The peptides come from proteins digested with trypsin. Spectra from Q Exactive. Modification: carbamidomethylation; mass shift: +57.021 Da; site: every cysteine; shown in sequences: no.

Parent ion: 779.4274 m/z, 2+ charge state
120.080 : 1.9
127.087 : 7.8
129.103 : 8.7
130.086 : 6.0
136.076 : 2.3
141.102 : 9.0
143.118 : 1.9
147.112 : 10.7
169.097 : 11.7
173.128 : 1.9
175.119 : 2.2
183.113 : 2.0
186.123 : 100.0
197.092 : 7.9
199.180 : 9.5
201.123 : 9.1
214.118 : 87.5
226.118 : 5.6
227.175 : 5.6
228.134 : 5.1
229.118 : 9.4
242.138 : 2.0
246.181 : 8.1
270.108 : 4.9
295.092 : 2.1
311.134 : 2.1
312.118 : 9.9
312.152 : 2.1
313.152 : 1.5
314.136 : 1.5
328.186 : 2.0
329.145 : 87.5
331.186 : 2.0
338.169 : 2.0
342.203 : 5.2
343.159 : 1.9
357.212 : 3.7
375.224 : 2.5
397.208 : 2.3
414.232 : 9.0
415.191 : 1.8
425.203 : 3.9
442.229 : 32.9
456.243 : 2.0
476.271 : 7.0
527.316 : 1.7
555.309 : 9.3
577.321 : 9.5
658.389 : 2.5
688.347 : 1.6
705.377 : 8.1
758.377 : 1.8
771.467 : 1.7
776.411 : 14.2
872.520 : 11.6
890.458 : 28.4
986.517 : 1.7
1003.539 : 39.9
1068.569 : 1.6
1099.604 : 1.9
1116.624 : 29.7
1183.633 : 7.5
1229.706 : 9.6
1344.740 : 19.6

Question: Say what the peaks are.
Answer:
147.11  y1
246.18  y2
375.22  y3
476.27  y4
577.32  y5
705.38  y6
776.41  y7
890.46  y8
1003.54  y9
1116.62  y10
1229.71  y11
1344.74  y12
214.12  b2
329.15  b3
442.23  b4
555.31  b5
1183.63  b11
129.10  y1-H2O
130.09  y1-NH3
357.21  y3-H2O
688.35  y6-NH3
986.52  y9-NH3
1099.60  y10-NH3
197.09  b2-NH3
311.13  b3-H2O
312.12  b3-NH3
425.20  b4-NH3
186.12  a2
414.23  a4
527.32  a5
199.18  internal II-CO
201.12  internal DI-CO
227.18  internal II
228.13  internal LN
229.12  internal DI
328.19  internal VDI
342.20  internal DII
415.19  internal NAQT

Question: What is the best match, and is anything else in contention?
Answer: {"NVDIILNAQTTEVK": "99%"}

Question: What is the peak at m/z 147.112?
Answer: mz=147.112; ion=y1; description=the last residue (K), charge 1+

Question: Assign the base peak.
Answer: Identity of m/z 186.123: a2 - the first 2 residues (NV), charge 1+, minus CO.